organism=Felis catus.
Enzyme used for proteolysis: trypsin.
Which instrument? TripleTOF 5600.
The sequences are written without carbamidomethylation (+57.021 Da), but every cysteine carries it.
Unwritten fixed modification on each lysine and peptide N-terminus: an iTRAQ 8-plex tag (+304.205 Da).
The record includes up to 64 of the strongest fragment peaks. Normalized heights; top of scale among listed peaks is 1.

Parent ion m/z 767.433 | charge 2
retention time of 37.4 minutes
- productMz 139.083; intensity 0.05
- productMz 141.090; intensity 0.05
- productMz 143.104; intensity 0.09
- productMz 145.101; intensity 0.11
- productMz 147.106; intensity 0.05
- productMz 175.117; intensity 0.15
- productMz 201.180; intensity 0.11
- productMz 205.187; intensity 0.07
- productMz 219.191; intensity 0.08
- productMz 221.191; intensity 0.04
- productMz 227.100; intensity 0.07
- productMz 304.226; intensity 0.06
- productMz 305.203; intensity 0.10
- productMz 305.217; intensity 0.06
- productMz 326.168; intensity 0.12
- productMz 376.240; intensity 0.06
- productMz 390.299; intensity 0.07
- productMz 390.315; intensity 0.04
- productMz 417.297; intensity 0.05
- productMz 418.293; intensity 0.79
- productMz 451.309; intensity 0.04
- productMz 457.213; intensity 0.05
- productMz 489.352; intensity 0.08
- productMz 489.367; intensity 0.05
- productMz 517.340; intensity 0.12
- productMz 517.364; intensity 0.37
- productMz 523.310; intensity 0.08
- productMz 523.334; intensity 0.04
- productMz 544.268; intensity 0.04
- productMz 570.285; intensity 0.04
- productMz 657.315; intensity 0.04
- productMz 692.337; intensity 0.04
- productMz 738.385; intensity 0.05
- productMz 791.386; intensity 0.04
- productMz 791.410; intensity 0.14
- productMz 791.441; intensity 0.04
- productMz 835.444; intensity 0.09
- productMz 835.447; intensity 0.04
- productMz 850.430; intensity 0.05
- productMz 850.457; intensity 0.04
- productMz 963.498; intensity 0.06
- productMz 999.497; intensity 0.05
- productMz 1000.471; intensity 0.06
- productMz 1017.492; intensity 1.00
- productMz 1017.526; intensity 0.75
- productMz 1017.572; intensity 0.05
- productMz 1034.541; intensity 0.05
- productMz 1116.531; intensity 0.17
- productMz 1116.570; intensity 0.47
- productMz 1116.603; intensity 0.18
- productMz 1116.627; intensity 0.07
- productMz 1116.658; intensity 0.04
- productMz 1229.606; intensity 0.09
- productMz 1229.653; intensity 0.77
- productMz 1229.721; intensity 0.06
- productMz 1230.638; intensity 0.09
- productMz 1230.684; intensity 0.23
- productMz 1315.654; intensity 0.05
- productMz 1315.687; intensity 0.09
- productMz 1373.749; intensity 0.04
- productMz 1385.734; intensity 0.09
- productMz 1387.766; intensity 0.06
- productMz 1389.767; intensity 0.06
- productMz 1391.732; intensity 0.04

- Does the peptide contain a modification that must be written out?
  The answer is no.

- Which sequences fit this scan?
  1) LVPEVMLSGER [very high, 99%]

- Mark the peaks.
  175.117 is y1, 692.337 is y6, 791.410 is y7, 1017.492 is y9, 1116.570 is y10, 418.293 is b1, 517.364 is b2, 1230.684 is b9, 544.268 is y5-NH3, 999.497 is y9-H2O, 1000.471 is y9-NH3, 390.299 is a1, 489.367 is a2, 227.100 is int. PE, 326.168 is int. VPE

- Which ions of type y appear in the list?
  y1, y6, y7, y9 and y10.

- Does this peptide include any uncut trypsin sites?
  No missed cleavages.

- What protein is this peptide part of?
  Integrin subunit alpha 7 (ITGA7, A0ABI7ZBG2), residues 349 to 359.